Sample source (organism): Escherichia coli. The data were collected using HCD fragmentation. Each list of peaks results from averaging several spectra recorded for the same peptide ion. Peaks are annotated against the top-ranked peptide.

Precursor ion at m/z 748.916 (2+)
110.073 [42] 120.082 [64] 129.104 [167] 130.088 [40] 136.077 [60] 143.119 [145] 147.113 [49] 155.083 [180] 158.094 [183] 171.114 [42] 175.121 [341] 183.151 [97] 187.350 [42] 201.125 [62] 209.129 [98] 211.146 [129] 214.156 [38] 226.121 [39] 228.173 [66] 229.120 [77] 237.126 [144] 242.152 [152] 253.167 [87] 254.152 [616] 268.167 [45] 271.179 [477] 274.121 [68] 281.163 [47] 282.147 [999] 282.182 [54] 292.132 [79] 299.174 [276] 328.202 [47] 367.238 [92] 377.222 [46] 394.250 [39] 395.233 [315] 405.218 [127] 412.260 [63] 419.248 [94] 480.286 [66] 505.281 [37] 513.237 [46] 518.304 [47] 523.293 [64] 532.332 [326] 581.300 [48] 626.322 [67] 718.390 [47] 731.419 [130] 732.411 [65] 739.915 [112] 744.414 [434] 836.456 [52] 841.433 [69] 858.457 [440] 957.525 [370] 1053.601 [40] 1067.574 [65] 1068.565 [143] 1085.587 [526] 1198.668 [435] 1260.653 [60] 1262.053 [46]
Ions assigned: {"175.12": "y1 +R", "419.25": "y3 +LM", "532.33": "y4 +I", "744.41": "y6 +PD", "858.46": "y7 +N", "957.53": "y8 +V", "1085.59": "y9 +Q", "1198.67": "y10 +I", "299.17": "b2 +[Carbamidomethyl]-QL", "412.26": "b3 +I", "841.43": "y7-NH3", "1067.57": "y9-H2O", "1068.57": "y9-NH3", "281.16": "b2-H2O", "282.15": "b2-NH3", "394.25": "b3-H2O", "395.23": "b3-NH3", "523.29": "b4-NH3", "158.09": "a1", "271.18": "a2", "739.92": "p-H2O^2+", "201.13": "int DI-CO", "214.16": "int IQ-CO", "229.12": "int DI", "242.15": "int IQ"}
Candidate peptides:
#1 [Carbamidomethyl]-QLIQVNPDILMR (secure, 99%)
Modifications: carbamidomethylation on the N-terminus | Chemical formula: C65H113N19O19S | Calculated mass: 1495.8181 Da | Intensity explained: 64% | Protein: DNA-binding transcriptional dual regulator CRP (crp, P0ACJ8) | Position in protein: 105-116 | Taxon: Escherichia coli | Order taken from the database: Q1-L2, P7-D8, L10-M11